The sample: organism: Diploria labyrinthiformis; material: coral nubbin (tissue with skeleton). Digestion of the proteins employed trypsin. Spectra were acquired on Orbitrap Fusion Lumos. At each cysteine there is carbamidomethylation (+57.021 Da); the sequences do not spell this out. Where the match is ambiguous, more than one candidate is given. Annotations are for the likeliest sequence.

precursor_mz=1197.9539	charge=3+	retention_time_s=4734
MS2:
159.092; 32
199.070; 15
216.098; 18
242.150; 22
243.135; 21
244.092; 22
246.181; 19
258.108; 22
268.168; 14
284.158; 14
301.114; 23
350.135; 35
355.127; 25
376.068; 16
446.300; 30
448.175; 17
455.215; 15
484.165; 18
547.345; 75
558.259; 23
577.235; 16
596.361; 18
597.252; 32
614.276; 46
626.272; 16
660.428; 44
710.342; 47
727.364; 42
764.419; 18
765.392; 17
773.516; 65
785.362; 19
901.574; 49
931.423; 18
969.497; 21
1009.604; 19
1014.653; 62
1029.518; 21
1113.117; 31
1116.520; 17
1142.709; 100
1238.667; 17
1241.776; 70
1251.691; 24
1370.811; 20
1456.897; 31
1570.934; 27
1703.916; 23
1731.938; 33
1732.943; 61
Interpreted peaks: 246.181 is y2 +VK; 446.300 is y4 +SI; 547.345 is y5 +T; 660.428 is y6 +L; 773.516 is y7 +L; 901.574 is y8 +Q; 1014.653 is y9 +L; 1142.709 is y10 +Q; 1241.776 is y11 +V; 1456.897 is y13 +SQ; 1570.934 is y14 +N; 614.276 is b6; 727.364 is b7 +L; 969.497 is b9 +LE; 597.252 is b6-17; 710.342 is b7-17; 216.098 is int SQ; 242.150 is int QL; 243.135 is int EL; 244.092 is int QD; 301.114 is int DNA
ID: IDNAAELLESFLEGFQDENSQVQLQLLTSIVK (confidence 0.90)
Modified residues: none
Theoretical neutral mass: 3590.8356 Da
Precursor mass error: +1.2 ppm
Share of listed intensity explained: 58%
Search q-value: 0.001